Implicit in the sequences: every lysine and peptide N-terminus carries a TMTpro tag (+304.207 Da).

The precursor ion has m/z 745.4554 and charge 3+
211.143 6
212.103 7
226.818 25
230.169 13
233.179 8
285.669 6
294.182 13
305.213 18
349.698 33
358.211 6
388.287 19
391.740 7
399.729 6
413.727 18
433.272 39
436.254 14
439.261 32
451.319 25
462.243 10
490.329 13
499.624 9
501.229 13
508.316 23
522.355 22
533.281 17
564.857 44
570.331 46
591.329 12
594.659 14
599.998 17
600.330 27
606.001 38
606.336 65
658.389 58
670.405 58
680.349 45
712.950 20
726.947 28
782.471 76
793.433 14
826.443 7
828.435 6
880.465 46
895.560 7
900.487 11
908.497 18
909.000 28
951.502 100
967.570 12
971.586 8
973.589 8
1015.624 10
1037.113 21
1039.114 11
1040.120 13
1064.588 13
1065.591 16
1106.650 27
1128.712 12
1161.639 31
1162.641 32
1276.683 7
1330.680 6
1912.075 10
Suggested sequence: MFKLPNLPYAK
ID confidence: 99%
Not ruled out: none in contention
Mods: only the fixed ones
Formula: C88[13C]21H175N17[15N]6O23S
Precursor error: -1.6 ppm
Matched intensity: 26%
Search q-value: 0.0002
Species: Bdellovibrio bacteriovorus
Stretches of unproven order: F2-K3, P5-N6, P8-Y9
Matched peaks:
ion	m/z
intact tag	305.213
y4^2	391.740
b1	436.254
y1	451.319
b3^2	508.316
y2	522.355
b4^2	564.857
b6^2	670.405
b7^2	726.947
y4	782.471
y5	895.560
b3	1015.624
y7	1106.650
b4	1128.712
Likely interfering peptide: QHQQGKPTSTNPIASIFAWTR, charge 4, m/z 744.91; its peaks: y3 462.243, y4 533.281, b2 570.331, y5 680.349, y6 793.433, b4 826.443, y7 880.465, y8 951.502, y9 1064.588, y10 1161.639

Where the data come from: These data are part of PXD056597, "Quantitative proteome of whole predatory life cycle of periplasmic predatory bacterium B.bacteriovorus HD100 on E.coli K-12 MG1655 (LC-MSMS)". Species of origin: Bdellovibrio bacteriovorus HD100. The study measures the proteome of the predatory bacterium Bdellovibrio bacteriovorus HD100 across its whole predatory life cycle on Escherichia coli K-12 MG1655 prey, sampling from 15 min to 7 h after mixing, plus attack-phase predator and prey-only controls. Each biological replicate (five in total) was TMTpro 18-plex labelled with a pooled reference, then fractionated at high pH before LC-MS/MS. Sample details: strain: HD100 and K-12 MG1655; material: cell pellet; genotype: wild type; medium: Ca/HEPES buffer. Proteins were cut into peptides with trypsin. Mass spectrometer: Orbitrap Fusion Lumos.